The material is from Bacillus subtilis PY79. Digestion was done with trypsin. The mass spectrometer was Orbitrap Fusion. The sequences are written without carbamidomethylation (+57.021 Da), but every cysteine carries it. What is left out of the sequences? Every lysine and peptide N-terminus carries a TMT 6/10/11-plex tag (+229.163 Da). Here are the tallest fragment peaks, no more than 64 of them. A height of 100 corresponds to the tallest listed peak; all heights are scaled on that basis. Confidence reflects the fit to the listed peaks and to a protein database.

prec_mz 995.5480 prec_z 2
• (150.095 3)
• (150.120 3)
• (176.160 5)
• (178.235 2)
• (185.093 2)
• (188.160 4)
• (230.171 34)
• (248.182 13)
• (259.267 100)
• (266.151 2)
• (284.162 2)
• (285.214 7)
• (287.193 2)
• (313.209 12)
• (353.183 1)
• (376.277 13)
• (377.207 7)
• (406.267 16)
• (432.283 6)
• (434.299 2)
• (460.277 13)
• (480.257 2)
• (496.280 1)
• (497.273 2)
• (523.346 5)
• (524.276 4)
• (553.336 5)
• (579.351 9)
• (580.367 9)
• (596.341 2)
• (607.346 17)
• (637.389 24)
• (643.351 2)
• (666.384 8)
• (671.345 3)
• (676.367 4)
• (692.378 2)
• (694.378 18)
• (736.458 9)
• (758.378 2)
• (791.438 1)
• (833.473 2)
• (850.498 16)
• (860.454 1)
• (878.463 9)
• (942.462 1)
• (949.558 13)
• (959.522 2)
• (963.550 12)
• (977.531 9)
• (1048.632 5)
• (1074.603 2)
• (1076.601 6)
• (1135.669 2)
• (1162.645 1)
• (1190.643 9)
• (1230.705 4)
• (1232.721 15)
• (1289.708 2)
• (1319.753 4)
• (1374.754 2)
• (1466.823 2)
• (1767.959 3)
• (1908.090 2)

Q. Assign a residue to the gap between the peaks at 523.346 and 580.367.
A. Gap of 57.021 observed, consistent with residue mass 57.021 for glycine (G).

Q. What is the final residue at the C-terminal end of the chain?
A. K, that is, lysine.

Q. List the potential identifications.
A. M(ox)FFSPSVVNVGGFK
Estimated confidence: 99%

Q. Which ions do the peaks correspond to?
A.
  230.17 intact tag
  637.39 y4
  694.38 b4-CH4SO
  607.35 b3-CH4SO
  850.50 y6
  1232.72 y10
  460.28 b2-CH4SO
  376.28 y1
  963.55 precursor-CH4SO(2+)
  878.46 b6-CH4SO
  580.37 y3
  977.53 b7-CH4SO
  736.46 y5
  1190.64 b9-CH4SO
  377.21 b1
  1076.60 b8-CH4SO
  523.35 y2
  1048.63 y8
  1319.75 y11
  524.28 b2
  671.35 b3
  284.16 internal PSV
  266.15 internal PSV-H2O
  758.38 b4
  1289.71 b10-CH4SO
  497.27 internal PSVVN
  596.34 internal PSVVNV
  833.47 y6-NH3
  1466.82 y12
  643.35 a3
  1135.67 y9
  942.46 b6
  496.28 a2

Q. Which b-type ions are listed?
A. b1, b2, b3, b4 and b6.

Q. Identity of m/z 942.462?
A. m/z: 942.462 | Ion: b6 | Description: the first 6 residues (MFFSPS), charge 1+